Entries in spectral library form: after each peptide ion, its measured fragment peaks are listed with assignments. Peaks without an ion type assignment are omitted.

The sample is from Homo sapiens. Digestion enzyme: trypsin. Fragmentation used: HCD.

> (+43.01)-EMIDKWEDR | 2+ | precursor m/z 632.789
102.0553	27	immonium E
104.0533	22	immonium M
145.0612	29	a1
158.0927	5	y1-NH3
173.0561	100	b1
175.1194	63	y1
229.1190	4	int. ID
244.1299	17	int. DK
273.1200	5	y2-NH3
276.1020	5	a2
290.1467	33	y2
304.0971	21	b2
360.1594	6	int. MID
419.1897	20	y3
481.2419	4	y7^2
559.2532	4	int. DKWE
588.2428	5	y4-NH3
605.2697	61	y4
716.3378	5	y5-NH3
733.3655	64	y5
831.3669	9	y6-NH3
848.3937	84	y6
961.4767	33	y7
1092.5179	9	y8
How sure: 99%

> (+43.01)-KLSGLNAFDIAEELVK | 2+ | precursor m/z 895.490
144.1129	44	a1
147.1125	22	y1
246.1805	18	y2
257.1966	56	a2
268.1650	41	b2-NH3
285.1917	30	b2
355.1964	30	b3-NH3
359.2657	20	y3
412.2177	23	b4-NH3
488.3098	21	y4
617.3525	22	y5
688.3890	47	y6
801.4827	36	y7
874.4888	29	b8
916.4956	47	y8
1063.5653	79	y9
1134.6039	59	y10
1248.6453	85	y11
1418.7478	55	y13
1505.7858	100	y14
How sure: 99%

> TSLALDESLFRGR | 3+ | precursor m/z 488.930
102.0558	19	immonium E
120.0813	100	immonium F
157.1339	57	int. LA-CO
158.0924	17	y1-NH3
161.0925	54	a2
171.0771	20	b2-H2O
173.1289	39	int. SL-CO
175.1195	61	y1
185.1291	33	int. LA
189.0875	41	b2
201.1237	37	int. SL
229.1178	18	int. LD
232.1411	19	y2
284.1610	24	b3-H2O
368.2171	31	y6^2
423.7338	17	y7-H2O^2
432.7389	84	y7^2
518.2865	23	y4-NH3
546.7941	53	y9^2
582.3133	90	y10^2
638.8558	42	y11^2
718.4031	20	y6-NH3
847.4469	20	y7-NH3
962.4679	22	y8-NH3
How sure: 99%